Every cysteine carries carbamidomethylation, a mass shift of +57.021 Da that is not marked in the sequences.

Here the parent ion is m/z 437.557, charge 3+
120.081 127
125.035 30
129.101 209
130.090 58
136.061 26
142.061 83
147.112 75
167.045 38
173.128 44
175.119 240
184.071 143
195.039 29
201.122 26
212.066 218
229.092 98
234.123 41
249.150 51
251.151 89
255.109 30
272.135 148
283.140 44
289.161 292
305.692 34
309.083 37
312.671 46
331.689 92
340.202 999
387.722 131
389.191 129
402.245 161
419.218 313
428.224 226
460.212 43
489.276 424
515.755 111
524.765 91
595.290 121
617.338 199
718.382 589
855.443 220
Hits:
#1 NNNLHTQSLNR 99%
Modifications: none | Theoretical neutral mass: 1309.6487 Da | Intensity explained: 54% | Bonds covered: 8 of 10 | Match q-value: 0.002 | From protein: Dual E2 ubiquitin-conjugating enzyme/E3 ubiquitin-protein ligase BIRC6 (BIRC6, Q9NR09) | Protein positions: 2205-2215 | Organism: Homo sapiens | Neutral mass: 1309.649 Da | Termini: one end was not made by the enzyme | Order taken from the database: N3-L4
Ion assignments:
m/z 175.119: y1
m/z 289.161: y2
m/z 402.245: y3
m/z 489.276: y4
m/z 617.338: y5
m/z 718.382: y6
m/z 855.443: y7
m/z 428.224: y7 2+
m/z 229.092: b2
m/z 272.135: y2-NH3
m/z 419.218: y7-H2O 2+
m/z 212.066: b2-NH3
m/z 173.128: internal-SL-CO
m/z 201.122: internal-SL
m/z 251.151: internal-LH

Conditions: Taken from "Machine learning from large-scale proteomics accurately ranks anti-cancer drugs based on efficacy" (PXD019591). This sample is of Homo sapiens origin. Sample conditions: material: cancer cell line. The digestion used trypsin. Analysis was carried out on Q Exactive Plus.